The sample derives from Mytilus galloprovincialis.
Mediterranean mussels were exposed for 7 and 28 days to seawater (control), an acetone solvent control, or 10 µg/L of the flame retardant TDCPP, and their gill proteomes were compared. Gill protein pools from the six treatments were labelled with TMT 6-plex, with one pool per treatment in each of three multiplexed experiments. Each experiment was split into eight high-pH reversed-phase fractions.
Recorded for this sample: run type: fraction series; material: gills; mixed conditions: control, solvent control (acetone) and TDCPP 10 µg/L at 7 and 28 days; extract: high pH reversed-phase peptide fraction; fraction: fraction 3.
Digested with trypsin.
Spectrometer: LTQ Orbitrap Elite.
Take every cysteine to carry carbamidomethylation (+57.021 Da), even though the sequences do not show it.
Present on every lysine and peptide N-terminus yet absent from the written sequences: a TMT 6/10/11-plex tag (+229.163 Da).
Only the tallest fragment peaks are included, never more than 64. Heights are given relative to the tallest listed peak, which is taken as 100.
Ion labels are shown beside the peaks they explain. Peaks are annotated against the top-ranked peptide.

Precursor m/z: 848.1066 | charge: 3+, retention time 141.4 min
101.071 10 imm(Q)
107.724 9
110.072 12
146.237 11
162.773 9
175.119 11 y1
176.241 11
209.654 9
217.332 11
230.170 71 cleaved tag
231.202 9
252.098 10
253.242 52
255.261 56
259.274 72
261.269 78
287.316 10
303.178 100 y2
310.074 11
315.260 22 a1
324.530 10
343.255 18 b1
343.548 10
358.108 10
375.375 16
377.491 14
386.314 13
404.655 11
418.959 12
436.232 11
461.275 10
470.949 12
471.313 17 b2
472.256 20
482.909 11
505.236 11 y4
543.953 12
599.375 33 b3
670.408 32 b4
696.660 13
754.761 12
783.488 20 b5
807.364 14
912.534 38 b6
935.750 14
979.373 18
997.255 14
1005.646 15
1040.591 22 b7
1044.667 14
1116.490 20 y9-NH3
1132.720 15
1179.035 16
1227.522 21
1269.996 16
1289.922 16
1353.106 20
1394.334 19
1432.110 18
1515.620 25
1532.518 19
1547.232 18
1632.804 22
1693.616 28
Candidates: {"IQQALEQQIQEDDRLSDQR": "99%"}
Formula: C102[13C]4H177N32[15N]O39
Calculated monoisotopic mass: 2541.2986 Da
Precursor mass error: -0.2 ppm
Matched intensity: 32%
Measured neutral mass: 2541.298 Da